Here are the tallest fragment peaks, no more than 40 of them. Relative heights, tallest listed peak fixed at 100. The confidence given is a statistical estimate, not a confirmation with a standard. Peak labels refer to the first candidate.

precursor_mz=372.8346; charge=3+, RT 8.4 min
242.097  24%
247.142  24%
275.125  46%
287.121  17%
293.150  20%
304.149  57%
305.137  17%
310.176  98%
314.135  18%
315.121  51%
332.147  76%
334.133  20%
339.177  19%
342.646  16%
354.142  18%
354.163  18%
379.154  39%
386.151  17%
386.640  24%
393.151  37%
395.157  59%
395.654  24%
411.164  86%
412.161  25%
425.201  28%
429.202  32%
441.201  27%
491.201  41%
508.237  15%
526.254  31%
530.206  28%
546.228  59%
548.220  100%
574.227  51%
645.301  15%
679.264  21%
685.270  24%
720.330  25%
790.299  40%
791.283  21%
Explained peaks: nothing assigned
Proposed sequence: unknown
Precursor neutral mass: 1115.482 Da

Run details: In terms of species, the sample is from Homo sapiens. Experimental condition: strain: FreeStyle 293-F; material: cells; treatment: vehicle (DMSO); time: 10 min. The peptides come from proteins digested with trypsin.